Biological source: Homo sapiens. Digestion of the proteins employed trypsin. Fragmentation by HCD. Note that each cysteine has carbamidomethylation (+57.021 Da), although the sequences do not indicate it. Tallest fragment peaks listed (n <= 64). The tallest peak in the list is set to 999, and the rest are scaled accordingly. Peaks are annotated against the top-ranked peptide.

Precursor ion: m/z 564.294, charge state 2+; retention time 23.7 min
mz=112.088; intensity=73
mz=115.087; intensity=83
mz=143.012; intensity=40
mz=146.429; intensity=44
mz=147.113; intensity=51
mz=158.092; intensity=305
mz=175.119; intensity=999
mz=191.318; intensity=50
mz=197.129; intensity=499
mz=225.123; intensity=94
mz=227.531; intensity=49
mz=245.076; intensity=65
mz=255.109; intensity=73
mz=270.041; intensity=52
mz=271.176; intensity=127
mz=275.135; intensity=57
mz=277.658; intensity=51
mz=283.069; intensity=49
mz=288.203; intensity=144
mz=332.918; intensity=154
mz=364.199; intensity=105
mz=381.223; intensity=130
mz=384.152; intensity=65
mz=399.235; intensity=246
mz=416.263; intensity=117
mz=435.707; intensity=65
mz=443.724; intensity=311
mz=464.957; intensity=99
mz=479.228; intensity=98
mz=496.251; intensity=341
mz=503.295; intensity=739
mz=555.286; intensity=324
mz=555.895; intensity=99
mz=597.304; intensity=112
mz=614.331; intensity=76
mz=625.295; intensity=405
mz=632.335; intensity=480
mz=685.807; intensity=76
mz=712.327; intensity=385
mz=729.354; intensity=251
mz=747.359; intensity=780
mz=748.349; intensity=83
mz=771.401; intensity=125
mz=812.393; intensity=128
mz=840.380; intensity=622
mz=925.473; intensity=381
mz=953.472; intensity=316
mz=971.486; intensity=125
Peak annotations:
  175.119 y_1
  288.203 y_2
  416.263 y_3
  503.295 y_4
  632.335 y_5
  747.359 y_6
  225.123 b_2
  381.223 b_3
  496.251 b_4
  625.295 b_5
  712.327 b_6
  840.380 b_7
  953.472 b_8
  158.092 y_1-NH3
  271.176 y_2-NH3
  399.235 y_3-NH3
  614.331 y_5-H2O
  729.354 y_6-H2O
  443.724 y_7-NH3^2+
  364.199 b_3-NH3
  479.228 b_4-NH3
  197.129 a_2
  812.393 a_7
  925.473 a_8
  555.286 prec-H2O^2+
  245.076 int. DE
  112.088 imm(R-NH3)
Interpretation: (pyro)-QLRDESQLR
ID confidence: secure, 99%
Modified residues: cyclisation to pyroglutamate on the N-terminus; Formula: C46H78N16O17; Monoisotopic mass: 1126.5731 Da; Share of listed intensity explained: 84%; Cleavages seen: 7 of 8; Observed mass: 1126.573 Da